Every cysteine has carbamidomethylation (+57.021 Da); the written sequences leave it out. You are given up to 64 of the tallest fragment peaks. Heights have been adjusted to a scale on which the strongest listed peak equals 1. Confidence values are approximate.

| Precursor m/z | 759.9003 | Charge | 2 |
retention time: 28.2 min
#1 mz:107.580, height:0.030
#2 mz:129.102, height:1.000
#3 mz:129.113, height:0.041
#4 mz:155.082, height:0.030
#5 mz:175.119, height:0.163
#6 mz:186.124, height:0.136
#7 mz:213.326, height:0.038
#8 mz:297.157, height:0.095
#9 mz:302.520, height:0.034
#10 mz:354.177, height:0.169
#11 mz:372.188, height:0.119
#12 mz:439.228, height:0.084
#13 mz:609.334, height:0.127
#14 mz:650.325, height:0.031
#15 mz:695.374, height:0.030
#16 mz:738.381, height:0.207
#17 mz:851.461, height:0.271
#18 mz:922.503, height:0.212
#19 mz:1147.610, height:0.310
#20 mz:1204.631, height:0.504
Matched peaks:
175.119 y1
439.228 y3
609.334 y5
738.381 y6
851.461 y7
922.503 y8
1147.610 y10
1204.631 y11
695.374 y13²⁺
372.188 b4
297.157 b3-H2O
354.177 b4-H2O
650.325 b7-H2O
155.082 int GP
186.124 int GK
129.113 imm R
Match: EGKGPQAIEAVTYR (confident, 99%)
Mods: none
Formula: C66H107N19O22
Calculated mass: 1517.7838 Da
Error: +1.5 ppm
Matched intensity: 70%
Bonds covered: 9 of 13
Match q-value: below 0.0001
Precursor neutral mass: 1517.786 Da
Residues whose order the peaks leave open: G2-K3, P5-Q6, A10-V11, T12-Y13

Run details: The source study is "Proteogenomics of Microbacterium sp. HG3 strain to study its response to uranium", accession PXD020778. The sample material stems from Microbacterium sp. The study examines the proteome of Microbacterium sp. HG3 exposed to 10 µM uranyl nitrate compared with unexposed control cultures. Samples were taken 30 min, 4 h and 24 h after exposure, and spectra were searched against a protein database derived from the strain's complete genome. Recorded for this sample: strain: HG3. Cleaved with trypsin. Note that the instrument was Q Exactive HF.